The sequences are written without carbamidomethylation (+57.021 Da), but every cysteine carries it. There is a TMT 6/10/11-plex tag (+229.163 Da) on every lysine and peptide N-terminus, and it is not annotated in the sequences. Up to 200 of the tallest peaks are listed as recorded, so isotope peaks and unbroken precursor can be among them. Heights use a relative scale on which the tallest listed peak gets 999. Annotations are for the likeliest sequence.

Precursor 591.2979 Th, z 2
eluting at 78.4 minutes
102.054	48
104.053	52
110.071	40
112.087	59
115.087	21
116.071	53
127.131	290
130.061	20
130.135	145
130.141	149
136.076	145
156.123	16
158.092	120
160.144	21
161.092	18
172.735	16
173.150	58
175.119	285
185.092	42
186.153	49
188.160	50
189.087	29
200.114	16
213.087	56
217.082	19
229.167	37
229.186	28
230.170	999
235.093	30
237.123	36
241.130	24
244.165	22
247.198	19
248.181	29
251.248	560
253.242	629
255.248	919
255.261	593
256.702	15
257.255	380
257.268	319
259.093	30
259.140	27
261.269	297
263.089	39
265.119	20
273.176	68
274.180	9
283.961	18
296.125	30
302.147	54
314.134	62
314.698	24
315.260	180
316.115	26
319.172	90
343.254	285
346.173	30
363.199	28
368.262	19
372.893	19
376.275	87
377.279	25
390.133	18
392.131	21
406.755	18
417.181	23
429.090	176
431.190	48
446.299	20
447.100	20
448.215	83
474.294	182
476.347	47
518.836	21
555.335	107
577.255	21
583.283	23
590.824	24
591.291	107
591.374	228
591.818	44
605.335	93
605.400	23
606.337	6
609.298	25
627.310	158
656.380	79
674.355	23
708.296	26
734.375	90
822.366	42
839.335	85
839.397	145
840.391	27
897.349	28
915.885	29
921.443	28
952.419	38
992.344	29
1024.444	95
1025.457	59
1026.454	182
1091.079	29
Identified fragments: imm E = 102.054 | imm M = 104.053 | imm R-NH3 = 112.087 | tag reporter = 127.131 | tag reporter = 130.135 | tag reporter = 130.141 | y1-NH3 = 158.092 | y1 = 175.119 | cleaved tag = 230.170 | y3-NH3 = 302.147 | a1 = 315.260 | y3 = 319.172 | b1 = 343.254 | y4-NH3 = 431.190 | a2 = 446.299 | y4 = 448.215 | b2 = 474.294 | y5 = 577.255 | b3 = 605.335 | b3 M+1 = 606.337 | y6 = 708.296 | b4 = 734.375 | y7 = 839.335
Top candidate: IMMEEGSR
P(correct): 99%
Formula: C45[13C]4H85N12[15N]O16S2
Calculated mass: 1180.5783 Da
Error: +2.5 ppm
Share of listed intensity explained: 32%
Bond coverage: 6 of 7
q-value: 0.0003
Source protein: Dihydrolipoamide acetyltransferase component of pyruvate dehydrogenase complex (A0A3Q2FNH4)
Protein positions: 106-113
Measured neutral mass: 1180.581 Da
Probable co-eluting peptide: LPDTYSTR, 2+, precursor 591.32. Ions: y3 = 363.199 | b3 = 555.335 | y5 = 627.310 | b4 = 656.380

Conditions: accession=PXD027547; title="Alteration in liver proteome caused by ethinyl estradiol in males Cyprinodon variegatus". The sample material stems from Cyprinodon variegatus. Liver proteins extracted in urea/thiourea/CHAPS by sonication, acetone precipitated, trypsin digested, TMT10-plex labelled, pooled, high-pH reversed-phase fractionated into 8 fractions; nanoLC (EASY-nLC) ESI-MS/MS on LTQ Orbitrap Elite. Sample conditions: run type: fraction series; material: liver; sex: male; TMT mix: 5 ethinyl estradiol 100 ng/L pools and 5 solvent control (DMSO) pools; time: 7 days exposure. The protease used was trypsin. What were the spectra measured on? LTQ Orbitrap Elite.